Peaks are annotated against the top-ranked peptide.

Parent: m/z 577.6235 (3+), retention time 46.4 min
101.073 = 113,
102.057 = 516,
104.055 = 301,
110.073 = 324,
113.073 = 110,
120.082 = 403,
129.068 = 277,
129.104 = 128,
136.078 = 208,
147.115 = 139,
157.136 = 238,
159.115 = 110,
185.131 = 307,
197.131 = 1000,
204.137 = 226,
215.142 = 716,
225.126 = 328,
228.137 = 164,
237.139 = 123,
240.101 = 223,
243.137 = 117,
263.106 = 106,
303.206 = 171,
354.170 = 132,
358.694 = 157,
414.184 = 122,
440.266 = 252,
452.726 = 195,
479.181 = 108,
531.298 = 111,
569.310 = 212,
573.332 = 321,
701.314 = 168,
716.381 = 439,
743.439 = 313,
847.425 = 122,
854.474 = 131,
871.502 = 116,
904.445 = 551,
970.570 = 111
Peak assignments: 531.30 = y5 | 871.50 = y8 | 854.47 = y8-NH3 | 110.07 = imm(H) | 136.08 = imm(Y)
Rank 1: HESDIDYLNLSAPTR (confidence 0.60)

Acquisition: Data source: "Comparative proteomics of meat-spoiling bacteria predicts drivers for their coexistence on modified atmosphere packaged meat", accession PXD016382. Sample conditions: material: bacterial cells; medium: meat simulation medium; time: exponential growth phase. Digest: trypsin. The instrument in this experiment was Q Exactive HF-X; ions were fragmented by HCD.